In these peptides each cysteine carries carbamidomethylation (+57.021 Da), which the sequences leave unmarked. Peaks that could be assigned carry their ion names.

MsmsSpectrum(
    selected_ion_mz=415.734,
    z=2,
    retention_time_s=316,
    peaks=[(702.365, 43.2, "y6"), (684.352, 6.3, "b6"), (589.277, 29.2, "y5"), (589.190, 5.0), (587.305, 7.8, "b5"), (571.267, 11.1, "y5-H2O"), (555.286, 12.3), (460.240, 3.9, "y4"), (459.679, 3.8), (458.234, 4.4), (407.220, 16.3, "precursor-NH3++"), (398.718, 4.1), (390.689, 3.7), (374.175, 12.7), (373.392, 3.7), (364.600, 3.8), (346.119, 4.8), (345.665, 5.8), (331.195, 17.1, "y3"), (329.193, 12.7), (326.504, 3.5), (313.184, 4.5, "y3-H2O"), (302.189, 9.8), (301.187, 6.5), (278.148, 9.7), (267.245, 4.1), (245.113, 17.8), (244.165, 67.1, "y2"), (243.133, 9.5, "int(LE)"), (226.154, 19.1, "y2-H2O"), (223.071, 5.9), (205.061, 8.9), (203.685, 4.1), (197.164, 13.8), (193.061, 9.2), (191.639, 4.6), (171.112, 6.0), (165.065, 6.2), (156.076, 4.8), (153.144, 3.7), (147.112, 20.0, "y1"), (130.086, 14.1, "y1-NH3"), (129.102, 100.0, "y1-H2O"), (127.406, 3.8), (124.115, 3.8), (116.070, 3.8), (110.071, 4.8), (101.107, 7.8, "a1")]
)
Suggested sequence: KLEESPK, 0.99
Mods: none
Molecular formula: C36H63N9O13
Calculated monoisotopic mass: 829.4545 Da
Share of listed intensity explained: 64%
Cleavages seen: 6 of 6
Precursor neutral mass: 829.453 Da
Order taken from the database: none

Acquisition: Organism of origin: Saccharomycopsis capsularis. The study asks whether the tRNA-Leu(CAG) gene retained in Saccharomycopsis yeasts takes part in translation of CUG codons, which are normally read as serine. This dataset holds proteomics of S. capsularis strain CBS5638 grown vegetatively, with peptide fractions and a whole cell lysate analysed to check whether CUG sites are translated as Ser or Leu. Sample details: strain: CBS5638; material: cells; time: 3 days (vegetative growth); medium: YPD agar. The sample was digested using trypsin. Instrument and fragmentation method: Q Exactive, HCD.